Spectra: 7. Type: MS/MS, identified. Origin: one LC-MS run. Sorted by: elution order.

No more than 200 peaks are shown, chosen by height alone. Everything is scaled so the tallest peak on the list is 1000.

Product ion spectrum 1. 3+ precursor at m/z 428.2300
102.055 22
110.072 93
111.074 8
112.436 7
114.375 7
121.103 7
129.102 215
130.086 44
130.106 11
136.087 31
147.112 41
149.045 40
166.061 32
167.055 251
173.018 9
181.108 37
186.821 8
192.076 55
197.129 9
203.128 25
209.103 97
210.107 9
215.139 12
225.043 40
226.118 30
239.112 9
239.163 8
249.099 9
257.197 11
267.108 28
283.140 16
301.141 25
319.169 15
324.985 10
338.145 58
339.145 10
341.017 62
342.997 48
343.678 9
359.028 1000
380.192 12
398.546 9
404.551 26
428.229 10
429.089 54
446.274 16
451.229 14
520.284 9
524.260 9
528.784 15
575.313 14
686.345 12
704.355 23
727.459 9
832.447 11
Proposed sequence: AHELKEEGNKK [0.99]
Peaks accounted for: 102.055 = imm E; 110.072 = imm H; 111.074 = imm H 13C; 129.102 = y1-H2O; 130.086 = y1-NH3; 130.106 = y1-H2O 13C; 147.112 = y1; 181.108 = a2; 209.103 = b2; 210.107 = b2 13C; 226.118 = b4++; 257.197 = y2-H2O; 338.145 = b3; 339.145 = b3 13C; 343.678 = y6-H2O++; 380.192 = internal HEL; 404.551 = y10+++; 428.229 = prec+++; 446.274 = y4; 451.229 = b4; 528.784 = y9-H2O++; 575.313 = y5; 686.345 = y6-H2O; 704.355 = y6; 832.447 = y7

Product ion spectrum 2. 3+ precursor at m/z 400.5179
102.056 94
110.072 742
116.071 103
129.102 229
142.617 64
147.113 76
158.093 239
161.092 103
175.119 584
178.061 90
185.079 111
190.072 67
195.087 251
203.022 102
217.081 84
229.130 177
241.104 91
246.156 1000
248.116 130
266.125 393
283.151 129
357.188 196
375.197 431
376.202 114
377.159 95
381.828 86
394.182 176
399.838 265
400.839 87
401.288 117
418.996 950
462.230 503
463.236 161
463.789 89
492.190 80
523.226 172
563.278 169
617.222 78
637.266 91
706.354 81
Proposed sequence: AGHQENTSEAR [0.99]
Peaks accounted for: 102.056 = imm E; 110.072 = imm H; 158.093 = y1-NH3; 175.119 = y1; 195.087 = internal GH; 217.081 = internal SE; 229.130 = y2-NH3; 246.156 = y2; 248.116 = b3-H2O; 266.125 = b3; 357.188 = y3-H2O; 375.197 = y3; 376.202 = y3 13C; 377.159 = b4-NH3; 394.182 = b4; 462.230 = y4; 463.236 = y4 13C; 523.226 = b5; 563.278 = y5; 637.266 = b6

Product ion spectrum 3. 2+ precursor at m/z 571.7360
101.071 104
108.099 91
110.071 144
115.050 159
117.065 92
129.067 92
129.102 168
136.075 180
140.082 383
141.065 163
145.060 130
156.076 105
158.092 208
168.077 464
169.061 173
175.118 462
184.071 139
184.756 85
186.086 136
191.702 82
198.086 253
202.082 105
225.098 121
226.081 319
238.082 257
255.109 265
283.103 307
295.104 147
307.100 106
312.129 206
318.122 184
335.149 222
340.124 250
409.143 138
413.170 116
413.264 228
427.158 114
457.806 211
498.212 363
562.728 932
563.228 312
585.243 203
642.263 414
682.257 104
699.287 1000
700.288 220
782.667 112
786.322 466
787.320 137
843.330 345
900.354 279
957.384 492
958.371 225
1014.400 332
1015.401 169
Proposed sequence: QGGGGSGGSYC[+57.0215]R [0.99]
Peaks accounted for: 101.071 = a1; 115.050 = internal GG; 117.065 = internal GS-CO; 136.075 = imm Y; 145.060 = internal GS; 158.092 = a2; 168.077 = b2-H2O; 169.061 = b2-NH3; 175.118 = y1; 184.071 = internal GGS-H2O; 186.086 = b2; 202.082 = internal GGS; 225.098 = b3-H2O; 226.081 = b3-NH3; 283.103 = b4-NH3; 318.122 = y2-NH3; 335.149 = y2; 340.124 = b5-NH3; 413.170 = y8-H2O++; 427.158 = b6-NH3; 498.212 = y3; 562.728 = prec-H2O++; 563.228 = prec-H2O++ 13C; 585.243 = y4; 642.263 = y5; 682.257 = y6-NH3; 699.287 = y6; 700.288 = y6 13C; 786.322 = y7; 787.320 = y7 13C; 843.330 = y8; 900.354 = y9; 957.384 = y10; 1014.400 = y11; 1015.401 = y11 13C

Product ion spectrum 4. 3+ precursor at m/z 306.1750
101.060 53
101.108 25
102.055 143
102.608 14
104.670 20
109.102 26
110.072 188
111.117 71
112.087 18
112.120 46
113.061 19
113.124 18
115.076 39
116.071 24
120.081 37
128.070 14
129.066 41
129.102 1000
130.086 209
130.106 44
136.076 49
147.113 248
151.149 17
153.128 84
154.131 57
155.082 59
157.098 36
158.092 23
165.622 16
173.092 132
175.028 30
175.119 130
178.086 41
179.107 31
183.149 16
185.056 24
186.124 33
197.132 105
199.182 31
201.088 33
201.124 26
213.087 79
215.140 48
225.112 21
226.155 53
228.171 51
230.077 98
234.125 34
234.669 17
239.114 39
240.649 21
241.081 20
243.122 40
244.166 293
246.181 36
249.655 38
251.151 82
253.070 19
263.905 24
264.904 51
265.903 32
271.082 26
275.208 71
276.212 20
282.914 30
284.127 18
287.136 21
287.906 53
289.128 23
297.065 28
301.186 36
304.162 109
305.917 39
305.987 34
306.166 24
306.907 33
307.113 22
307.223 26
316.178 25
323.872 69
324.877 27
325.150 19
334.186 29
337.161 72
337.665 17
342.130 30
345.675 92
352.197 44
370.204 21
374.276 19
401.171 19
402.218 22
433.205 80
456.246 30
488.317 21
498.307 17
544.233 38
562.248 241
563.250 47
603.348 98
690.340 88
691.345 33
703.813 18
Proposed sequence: LIKEEER [0.99]
Peaks accounted for: 101.108 = imm K; 102.055 = imm E; 112.087 = imm R-NH3; 158.092 = y1-NH3; 175.119 = y1; 199.182 = a2; 287.136 = y2-NH3; 304.162 = y2; 337.161 = y5-NH3++; 337.665 = y5-NH3++ 13C; 345.675 = y5++; 402.218 = y6++; 433.205 = y3; 544.233 = y4-H2O; 562.248 = y4; 563.250 = y4 13C; 690.340 = y5; 691.345 = y5 13C

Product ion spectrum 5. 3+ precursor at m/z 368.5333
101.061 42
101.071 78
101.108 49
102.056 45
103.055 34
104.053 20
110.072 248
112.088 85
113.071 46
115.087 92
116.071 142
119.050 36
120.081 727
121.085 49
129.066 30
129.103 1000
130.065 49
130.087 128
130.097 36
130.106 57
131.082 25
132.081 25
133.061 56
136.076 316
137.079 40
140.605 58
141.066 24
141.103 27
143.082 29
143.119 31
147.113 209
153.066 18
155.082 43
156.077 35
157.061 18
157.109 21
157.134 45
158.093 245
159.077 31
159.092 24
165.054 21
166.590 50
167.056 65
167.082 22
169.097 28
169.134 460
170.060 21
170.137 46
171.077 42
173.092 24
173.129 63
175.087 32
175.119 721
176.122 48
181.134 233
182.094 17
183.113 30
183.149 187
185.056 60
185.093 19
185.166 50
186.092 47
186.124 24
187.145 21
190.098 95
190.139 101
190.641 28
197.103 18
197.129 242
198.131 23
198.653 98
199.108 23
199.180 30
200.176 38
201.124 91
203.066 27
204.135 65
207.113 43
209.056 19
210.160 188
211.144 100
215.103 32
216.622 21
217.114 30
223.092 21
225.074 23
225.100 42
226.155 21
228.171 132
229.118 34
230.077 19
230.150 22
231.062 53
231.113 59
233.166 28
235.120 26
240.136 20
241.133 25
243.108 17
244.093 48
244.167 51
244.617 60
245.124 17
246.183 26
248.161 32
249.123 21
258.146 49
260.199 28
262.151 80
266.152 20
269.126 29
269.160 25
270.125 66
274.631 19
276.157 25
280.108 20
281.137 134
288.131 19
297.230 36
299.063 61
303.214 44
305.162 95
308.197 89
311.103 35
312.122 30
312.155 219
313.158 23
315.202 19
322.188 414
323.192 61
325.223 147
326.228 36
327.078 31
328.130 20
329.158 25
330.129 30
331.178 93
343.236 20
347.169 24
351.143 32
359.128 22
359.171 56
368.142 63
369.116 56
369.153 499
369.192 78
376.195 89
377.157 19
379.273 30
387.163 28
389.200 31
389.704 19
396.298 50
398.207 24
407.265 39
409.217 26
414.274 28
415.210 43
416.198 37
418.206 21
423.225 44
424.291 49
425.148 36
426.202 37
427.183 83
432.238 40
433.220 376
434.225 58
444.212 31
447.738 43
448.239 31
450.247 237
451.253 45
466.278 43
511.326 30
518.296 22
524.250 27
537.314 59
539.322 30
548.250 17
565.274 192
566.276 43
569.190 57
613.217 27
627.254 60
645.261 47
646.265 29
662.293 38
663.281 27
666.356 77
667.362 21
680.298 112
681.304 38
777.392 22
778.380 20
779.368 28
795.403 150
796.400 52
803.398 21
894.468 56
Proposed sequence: KVPVDDQFR [0.99]
Peaks accounted for: 101.071 = imm Q; 101.108 = a1; 112.088 = imm R-NH3; 120.081 = imm F; 121.085 = imm F 13C; 157.109 = y1-H2O; 158.093 = y1-NH3; 175.119 = y1; 176.122 = y1 13C; 200.176 = a2; 204.135 = b4-NH3++; 210.160 = b2-H2O; 211.144 = b2-NH3; 217.114 = y3-NH3++; 228.171 = b2; 297.230 = a3; 305.162 = y2-NH3; 308.197 = b3-NH3; 312.155 = internal PVD; 313.158 = internal PVD 13C; 322.188 = y2; 323.192 = y2 13C; 325.223 = b3; 326.228 = b3 13C; 330.129 = internal VDD; 396.298 = a4; 407.265 = b4-NH3; 424.291 = b4; 427.183 = internal PVDD; 432.238 = y3-H2O; 433.220 = y3-NH3; 434.225 = y3-NH3 13C; 450.247 = y3; 451.253 = y3 13C; 511.326 = a5; 539.322 = b5; 548.250 = y4-NH3; 565.274 = y4; 566.276 = y4 13C; 662.293 = y5-H2O; 680.298 = y5; 681.304 = y5 13C; 779.368 = y6

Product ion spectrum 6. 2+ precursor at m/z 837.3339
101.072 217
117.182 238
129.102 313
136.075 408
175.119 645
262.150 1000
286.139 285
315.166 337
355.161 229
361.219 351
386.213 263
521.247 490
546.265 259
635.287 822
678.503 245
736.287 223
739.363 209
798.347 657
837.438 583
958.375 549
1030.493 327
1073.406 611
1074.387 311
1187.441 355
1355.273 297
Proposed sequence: GDLSNNDC[+57.0215]YNC[+57.0215]VSR [0.99]
Peaks accounted for: 136.075 = imm Y; 175.119 = y1; 262.150 = y2; 286.139 = b3; 315.166 = internal LSN; 355.161 = b4-H2O; 361.219 = y3; 521.247 = y4; 635.287 = y5; 798.347 = y6; 958.375 = y7; 1073.406 = y8; 1187.441 = y9

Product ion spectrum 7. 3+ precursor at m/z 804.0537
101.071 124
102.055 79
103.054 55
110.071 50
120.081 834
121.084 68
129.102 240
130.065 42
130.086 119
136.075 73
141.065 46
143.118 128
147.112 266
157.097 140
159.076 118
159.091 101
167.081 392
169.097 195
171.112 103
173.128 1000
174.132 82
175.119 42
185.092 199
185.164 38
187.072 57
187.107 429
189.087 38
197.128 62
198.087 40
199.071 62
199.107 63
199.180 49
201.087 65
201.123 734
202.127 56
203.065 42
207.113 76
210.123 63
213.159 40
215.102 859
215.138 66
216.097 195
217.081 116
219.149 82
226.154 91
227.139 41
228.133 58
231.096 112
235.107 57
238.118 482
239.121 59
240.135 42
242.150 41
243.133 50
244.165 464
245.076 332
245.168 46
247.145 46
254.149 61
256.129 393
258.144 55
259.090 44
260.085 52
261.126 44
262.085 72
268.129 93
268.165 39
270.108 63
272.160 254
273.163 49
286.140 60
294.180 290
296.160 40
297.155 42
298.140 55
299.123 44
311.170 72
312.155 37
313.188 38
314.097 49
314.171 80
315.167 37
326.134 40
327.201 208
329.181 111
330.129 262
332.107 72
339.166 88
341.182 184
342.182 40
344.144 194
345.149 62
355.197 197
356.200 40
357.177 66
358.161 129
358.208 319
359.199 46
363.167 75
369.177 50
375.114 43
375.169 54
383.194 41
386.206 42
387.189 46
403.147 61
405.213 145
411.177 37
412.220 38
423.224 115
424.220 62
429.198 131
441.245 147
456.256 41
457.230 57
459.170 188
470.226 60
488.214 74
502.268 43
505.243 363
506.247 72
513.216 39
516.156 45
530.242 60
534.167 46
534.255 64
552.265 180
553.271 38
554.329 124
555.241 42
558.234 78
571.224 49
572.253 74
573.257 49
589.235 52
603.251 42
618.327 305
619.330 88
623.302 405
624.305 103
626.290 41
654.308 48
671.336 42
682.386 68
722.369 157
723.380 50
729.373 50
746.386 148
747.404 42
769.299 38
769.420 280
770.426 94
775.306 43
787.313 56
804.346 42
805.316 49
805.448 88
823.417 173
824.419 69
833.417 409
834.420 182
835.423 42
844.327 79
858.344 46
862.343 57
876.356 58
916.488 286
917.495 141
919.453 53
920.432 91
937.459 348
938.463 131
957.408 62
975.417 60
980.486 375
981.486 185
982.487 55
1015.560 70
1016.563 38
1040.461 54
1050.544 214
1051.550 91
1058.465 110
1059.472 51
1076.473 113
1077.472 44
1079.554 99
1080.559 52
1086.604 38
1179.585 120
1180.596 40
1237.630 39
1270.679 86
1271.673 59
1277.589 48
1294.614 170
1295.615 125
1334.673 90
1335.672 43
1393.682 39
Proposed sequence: SLASEDSDGLTPSAVFSQIM[+15.9949]NPK [0.99]
Peaks accounted for: 101.071 = imm Q; 102.055 = imm E; 120.081 = imm F; 121.084 = imm F 13C; 129.102 = y1-H2O; 130.086 = y1-NH3; 147.112 = y1; 173.128 = a2; 174.132 = a2 13C; 201.123 = b2; 202.127 = b2 13C; 226.154 = y2-H2O; 227.139 = y2-NH3; 238.118 = internal PSA-H2O; 239.121 = internal PSA-H2O 13C; 240.135 = internal SAV-H2O; 244.165 = y2; 245.168 = y2 13C; 254.149 = b3-H2O; 256.129 = internal PSA; 258.144 = internal SAV; 260.085 = internal SDG; 272.160 = b3; 273.163 = b3 13C; 286.140 = internal DGL; 311.170 = internal SQI-H2O; 314.097 = internal SED-H2O; 329.181 = internal SQI; 332.107 = internal SED; 341.182 = b4-H2O; 342.182 = b4-H2O 13C; 355.197 = internal PSAV; 356.200 = internal PSAV 13C; 357.177 = internal TPSA; 358.208 = y3; 363.167 = internal FSQ; 375.114 = internal DSDG; 375.169 = internal IM[+15.9949]N; 387.189 = internal DGLT; 403.147 = internal ASED; 405.213 = internal SAVF; 441.245 = y4-CH4SO; 470.226 = b5-H2O; 488.214 = y4-NH3; 502.268 = internal PSAVF; 505.243 = y4; 506.247 = y4 13C; 554.329 = y5-CH4SO; 618.327 = y5; 619.330 = y5 13C; 682.386 = y6-CH4SO; 746.386 = y6; 769.420 = y7-CH4SO; 770.426 = y7-CH4SO 13C; 787.313 = b8-H2O; 833.417 = y7; 834.420 = y7 13C; 835.423 = y7 13C2; 844.327 = b9-H2O; 862.343 = b9; 916.488 = y8-CH4SO; 917.495 = y8-CH4SO 13C; 957.408 = b10-H2O; 975.417 = b10; 980.486 = y8; 981.486 = y8 13C; 982.487 = y8 13C2; 1015.560 = y9-CH4SO; 1016.563 = y9-CH4SO 13C; 1058.465 = b11-H2O; 1059.472 = b11-H2O 13C; 1076.473 = b11; 1077.472 = b11 13C; 1079.554 = y9; 1080.559 = y9 13C; 1237.630 = y11; 1270.679 = y12-CH4SO; 1271.673 = y12-CH4SO 13C; 1334.673 = y12; 1335.672 = y12 13C

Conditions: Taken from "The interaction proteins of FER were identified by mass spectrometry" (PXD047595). This one is from Arabidopsis thaliana. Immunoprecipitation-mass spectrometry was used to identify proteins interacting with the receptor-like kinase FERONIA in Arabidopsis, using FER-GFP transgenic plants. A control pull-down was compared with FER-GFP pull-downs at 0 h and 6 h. Experimental condition: genotype: FER-GFP transgenic; treatment: FER-GFP pull-down. enzyme=trypsin. Peptides were fragmented with HCD and the spectra were recorded on Q Exactive Plus.